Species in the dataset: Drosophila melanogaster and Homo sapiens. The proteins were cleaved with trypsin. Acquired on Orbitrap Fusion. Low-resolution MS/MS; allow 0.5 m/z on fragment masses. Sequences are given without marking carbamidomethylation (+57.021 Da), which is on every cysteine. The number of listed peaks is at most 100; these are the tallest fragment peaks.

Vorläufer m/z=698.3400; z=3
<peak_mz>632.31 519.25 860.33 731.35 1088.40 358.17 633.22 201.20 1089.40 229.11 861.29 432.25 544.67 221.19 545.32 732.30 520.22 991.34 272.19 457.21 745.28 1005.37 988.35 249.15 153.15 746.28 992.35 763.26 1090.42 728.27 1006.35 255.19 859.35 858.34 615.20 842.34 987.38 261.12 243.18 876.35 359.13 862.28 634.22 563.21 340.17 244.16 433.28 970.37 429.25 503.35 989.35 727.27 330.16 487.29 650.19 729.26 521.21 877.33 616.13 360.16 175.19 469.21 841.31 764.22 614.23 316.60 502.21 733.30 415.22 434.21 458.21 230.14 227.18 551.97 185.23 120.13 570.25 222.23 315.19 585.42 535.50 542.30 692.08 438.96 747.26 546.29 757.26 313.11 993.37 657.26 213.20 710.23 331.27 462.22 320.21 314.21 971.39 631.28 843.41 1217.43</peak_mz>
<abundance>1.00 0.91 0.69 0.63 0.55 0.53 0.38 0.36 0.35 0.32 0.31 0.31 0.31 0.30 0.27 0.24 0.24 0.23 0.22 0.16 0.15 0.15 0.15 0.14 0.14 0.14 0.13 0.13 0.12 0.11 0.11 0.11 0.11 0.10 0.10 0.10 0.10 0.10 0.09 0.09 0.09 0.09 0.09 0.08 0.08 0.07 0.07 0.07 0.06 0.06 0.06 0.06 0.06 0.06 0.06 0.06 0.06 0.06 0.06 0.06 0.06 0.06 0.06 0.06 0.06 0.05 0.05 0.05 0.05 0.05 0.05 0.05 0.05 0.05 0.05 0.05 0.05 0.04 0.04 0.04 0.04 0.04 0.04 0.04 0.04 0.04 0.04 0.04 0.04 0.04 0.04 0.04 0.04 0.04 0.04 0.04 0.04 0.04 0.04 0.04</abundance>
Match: TFANESLLEPMEVLSCPR [0.99]
PTMs: only the fixed ones
Formula: C90H145N23O30S2
Calculated mass: 2091.9969 Da
Precursor mass error: +0.6 ppm
Explained intensity: 64%
Bond coverage: 15 of 17
Residues the ladder does not order: T1-F2, N4-E5
Fragment annotation: y1 (175.19) | y2 (272.19) | y3 (432.25) | y4 (519.25) | y5 (632.31) | y6 (731.35) | y7 (860.33) | y8 (991.34) | y9 (1088.40) | y9²⁺ (544.67) | y10 (1217.43) | b2 (249.15) | b3 (320.21) | b5 (563.21) | b6 (650.19) | b7 (763.26) | b8 (876.35) | b9 (1005.37) | b9²⁺ (503.35) | y2-NH3 (255.19) | y4-NH3 (502.21) | y5-NH3 (615.20) | y7-H2O (842.34) | b7-H2O (745.28) | b8-H2O (858.34) | b8-NH3 (859.35) | a2 (221.19) | b9-H2O or y17-H2O²⁺ (987.38) | immonium F (120.13) | y3 iso1 (433.28) | y4 iso1 (520.22) | y5 iso1 (633.22) | y6 iso1 (732.30) | b7 iso1 (764.22) | y7 iso1 (861.29) | b8 iso1 (877.33) | y8 iso1 (992.35) | b9 iso1 (1006.35) | y9 iso1 (1089.40)